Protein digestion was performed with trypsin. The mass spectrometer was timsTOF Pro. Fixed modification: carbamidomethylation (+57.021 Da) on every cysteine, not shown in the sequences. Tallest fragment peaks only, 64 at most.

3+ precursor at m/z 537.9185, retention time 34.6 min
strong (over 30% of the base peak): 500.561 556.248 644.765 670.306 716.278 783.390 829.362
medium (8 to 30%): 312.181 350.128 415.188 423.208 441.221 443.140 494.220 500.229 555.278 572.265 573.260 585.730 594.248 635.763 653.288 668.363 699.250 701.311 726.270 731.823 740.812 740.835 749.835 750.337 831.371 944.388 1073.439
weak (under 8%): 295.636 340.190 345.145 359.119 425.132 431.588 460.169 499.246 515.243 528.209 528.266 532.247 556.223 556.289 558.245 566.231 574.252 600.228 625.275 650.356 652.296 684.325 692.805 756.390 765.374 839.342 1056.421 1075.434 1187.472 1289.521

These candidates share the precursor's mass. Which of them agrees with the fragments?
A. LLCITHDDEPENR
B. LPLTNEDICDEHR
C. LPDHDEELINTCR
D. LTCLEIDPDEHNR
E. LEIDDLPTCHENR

The answer is B.

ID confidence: confident
Ions assigned: 312.181 (y2), 441.221 (y3), 556.248 (y4), 716.278 (y5), 829.362 (y6), 415.188 (y6++), 944.388 (y7), 1073.439 (y8), 1187.472 (y9), 594.248 (y9++), 644.765 (y10++), 701.311 (y11++), 749.835 (y12++), 500.229 (y12+++), 668.363 (b6), 783.390 (b7), 423.208 (y3-H2O), 699.250 (y5-NH3), 350.128 (y5-NH3++), 1056.421 (y8-NH3), 528.209 (y8-H2O++), 585.730 (y9-NH3++), 635.763 (y10-H2O++), 692.805 (y11-NH3++), 740.835 (y12-H2O++), 650.356 (b6-H2O), 765.374 (b7-H2O), 532.247 (precursor-NH3+++), 359.119 (internal NED), 460.169 (internal TNED), 555.278 (internal PLTNE), 670.306 (internal PLTNED), 500.561 (y12+++ M+1), 750.337 (y12++ M+1)